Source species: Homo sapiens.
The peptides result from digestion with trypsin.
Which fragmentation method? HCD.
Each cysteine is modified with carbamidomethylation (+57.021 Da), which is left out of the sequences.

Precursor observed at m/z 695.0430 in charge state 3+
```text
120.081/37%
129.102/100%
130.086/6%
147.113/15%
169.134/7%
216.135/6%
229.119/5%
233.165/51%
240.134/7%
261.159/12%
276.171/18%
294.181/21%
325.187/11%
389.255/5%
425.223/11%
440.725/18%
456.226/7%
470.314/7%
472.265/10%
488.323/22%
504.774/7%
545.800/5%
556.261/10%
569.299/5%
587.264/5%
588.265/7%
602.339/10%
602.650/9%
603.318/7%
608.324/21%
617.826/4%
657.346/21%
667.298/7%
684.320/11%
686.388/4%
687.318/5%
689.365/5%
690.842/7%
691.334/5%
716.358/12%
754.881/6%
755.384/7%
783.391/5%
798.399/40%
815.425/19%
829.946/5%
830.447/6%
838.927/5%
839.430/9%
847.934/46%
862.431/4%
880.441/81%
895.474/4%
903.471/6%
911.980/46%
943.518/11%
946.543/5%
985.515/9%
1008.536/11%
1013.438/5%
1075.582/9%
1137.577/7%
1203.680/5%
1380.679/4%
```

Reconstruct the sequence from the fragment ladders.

Neutral mass 2082.107 Da (precursor m/z 695.0430, 3+).

y ions, from the C-terminus, starting at water plus a proton (19.018):
y1 147.113: +128.095 = K
y2 294.181: +147.068 = F
y3 425.223: +131.042 = M
y4 556.261: +131.038 = M
y5 684.320: +128.059 = Q
y6 783.391: +99.071 = V
y7 880.441: +97.050 = P
y8 1008.536: +128.095 = K
y9 1137.577: +129.041 = E
y11 1380.679: +243.102 = a gap that could be D + K, or D + Q, or E + N, or G + W
Last y ion to MH+: 702.44 = a gap of unknown composition

Here is the b series, read from the N-terminus and starting from a proton (1.007):
b2 261.159: +260.152 = a gap that could be F + L/I
b3 389.255: +128.096 = K
b4 488.323: +99.068 = V
b? 946.543: +458.220 = a gap of unknown composition
b? 1075.582: +129.039 = E
b? 1203.680: +128.098 = K

Between the cleavages of b 488.323 and y 1380.679, by the precursor mass: 215.12 = a gap that could be K + S

Putting the steps together: <260.152>KV<215.12><243.102>EKPVQMMFK. This is not a full sequence.

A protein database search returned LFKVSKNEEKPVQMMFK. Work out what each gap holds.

LF accounts for the 260.152 gap (calc. 260.152).
SK accounts for the 215.12 gap (calc. 215.127).
NE accounts for the 243.102 gap (calc. 243.086).
The peptide's calculated mass is 2082.101 Da.

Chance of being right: 99%
Interpreted peaks:
y1: 147.113
y2: 294.181
y3: 425.223
y4: 556.261
y5: 684.320
y6: 783.391
y7: 880.441
y7²⁺: 440.725
y8: 1008.536
y8²⁺: 504.774
y9: 1137.577
y9²⁺: 569.299
y11: 1380.679
y11²⁺: 690.842
y12²⁺: 754.881
y13²⁺: 798.399
y14²⁺: 847.934
y15²⁺: 911.980
y15³⁺: 608.324
y16²⁺: 985.515
y16³⁺: 657.346
b2: 261.159
b3: 389.255
b4: 488.323
b8: 946.543
b9: 1075.582
b10: 1203.680
b10²⁺: 602.339
b14²⁺: 829.946
b15²⁺: 895.474
y1-H2O: 129.102
y1-NH3: 130.086
y2-H2O: 276.171
y5-NH3: 667.298
y14-H2O²⁺: 838.927
y15-NH3²⁺: 903.471
b4-H2O: 470.314
a2: 233.165
prec-NH3³⁺: 689.365
SK internal: 216.135
PVQ internal: 325.187
PVQM internal: 456.226
PVQMM internal: 587.264
imm(F): 120.081
y12²⁺ M+1: 755.384
b14²⁺ M+1: 830.447
y14-H2O²⁺ M+1: 839.430